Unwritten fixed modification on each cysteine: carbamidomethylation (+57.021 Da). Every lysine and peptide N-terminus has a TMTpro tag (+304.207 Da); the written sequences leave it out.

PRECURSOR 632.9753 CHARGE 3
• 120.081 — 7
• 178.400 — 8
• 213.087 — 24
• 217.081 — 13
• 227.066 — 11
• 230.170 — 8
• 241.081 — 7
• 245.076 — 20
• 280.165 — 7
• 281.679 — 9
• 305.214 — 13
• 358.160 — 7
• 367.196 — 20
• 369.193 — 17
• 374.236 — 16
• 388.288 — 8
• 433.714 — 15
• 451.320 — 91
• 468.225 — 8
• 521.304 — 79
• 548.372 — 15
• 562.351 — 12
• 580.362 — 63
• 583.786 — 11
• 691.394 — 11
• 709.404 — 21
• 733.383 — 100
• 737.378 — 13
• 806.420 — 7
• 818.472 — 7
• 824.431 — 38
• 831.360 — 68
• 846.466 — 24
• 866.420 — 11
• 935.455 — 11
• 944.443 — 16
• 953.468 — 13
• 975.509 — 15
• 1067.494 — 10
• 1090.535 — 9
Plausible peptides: {"S[Phospho]FPDIEDEEK": 0.99}
Calculated mass: 1895.9051 Da
Bond coverage: 6 of 9
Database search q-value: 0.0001
Organism: Homo sapiens
Measured neutral mass: 1895.904 Da
Order taken from the database: S1-D4
Matched peaks:
| m/z | ion |
|---|---|
| 120.081 | immonium F |
| 213.087 | internal PD |
| 217.081 | internal ED-CO |
| 227.066 | internal ED-H2O |
| 245.076 | internal ED |
| 281.679 | y2-H2O++ |
| 305.214 | intact tag |
| 358.160 | internal DIE |
| 451.320 | y1 |
| 521.304 | b2-H3PO4 |
| 562.351 | y2-H2O |
| 580.362 | y2 |
| 691.394 | y3-H2O |
| 709.404 | y3 |
| 733.383 | b4-H3PO4 |
| 806.420 | y4-H2O |
| 824.431 | y4 |
| 831.360 | b4 |
| 846.466 | b5-H3PO4 |
| 935.455 | y5-H2O |
| 944.443 | b5 |
| 953.468 | y5 |
| 975.509 | b6-H3PO4 |
| 1090.535 | b7-H3PO4 |

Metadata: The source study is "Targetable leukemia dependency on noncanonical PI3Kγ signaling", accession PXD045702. Taxon: Homo sapiens. Sample conditions: extract: phosphopeptide enrichment (Fe-NTA). The digesting enzyme was trypsin. Spectra were acquired by HCD fragmentation; the instrument was Orbitrap Fusion Lumos.